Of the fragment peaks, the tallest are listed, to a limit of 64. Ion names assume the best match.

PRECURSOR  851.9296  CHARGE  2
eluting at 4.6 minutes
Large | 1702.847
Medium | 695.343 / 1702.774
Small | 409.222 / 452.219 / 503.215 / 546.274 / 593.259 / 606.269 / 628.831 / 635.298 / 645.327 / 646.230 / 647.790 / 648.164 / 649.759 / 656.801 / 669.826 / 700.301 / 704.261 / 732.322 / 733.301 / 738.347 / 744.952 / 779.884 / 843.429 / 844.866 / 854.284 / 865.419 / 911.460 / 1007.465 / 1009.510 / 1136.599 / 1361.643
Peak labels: precursor (1702.847); b6 (695.343); y14^2 (738.347); y13^2 (669.826); y3 (409.222); precursor-NH3^2 (843.429); y11 (1136.599); y9 (911.460); b4 (452.219)
Candidates:
  (cam)-VAHSDKPGSTSAVSFR [0.30]
  VAH(cam)SDKPGSTSAVSFR [0.05]
Localization is not certain.
Neutral mass: 1701.845 Da

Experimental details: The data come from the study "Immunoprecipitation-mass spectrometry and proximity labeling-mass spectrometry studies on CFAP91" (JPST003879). Taxon: Mus musculus. Sample details: method: nanoLC-MS/MS, timsTOF Pro. Proteolytic enzyme: trypsin.